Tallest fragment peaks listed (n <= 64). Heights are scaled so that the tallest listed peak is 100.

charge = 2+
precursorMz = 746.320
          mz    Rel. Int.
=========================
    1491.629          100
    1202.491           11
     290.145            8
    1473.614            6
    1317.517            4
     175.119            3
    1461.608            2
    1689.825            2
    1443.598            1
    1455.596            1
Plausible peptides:
1) LSSQEAASSFGDDR with a sodium ion in place of a proton (+21.982 Da); the site is not settled | 40%
Annotated peaks:
175.119  y1
290.145  y2
1202.491  b12
1317.517  b13
1491.629  p

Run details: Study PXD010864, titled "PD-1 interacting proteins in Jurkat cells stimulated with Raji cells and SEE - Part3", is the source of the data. The sample originates from Homo sapiens. Experimental condition: strain: Jurkat T cells with Raji B cells; material: cell lysate; extract: Strep-Tactin affinity purification of PD-1 complexes. The peptides result from digestion with trypsin. Instrument: Orbitrap Fusion Lumos. Charge deconvolution was applied to those fragments whose charge was readable.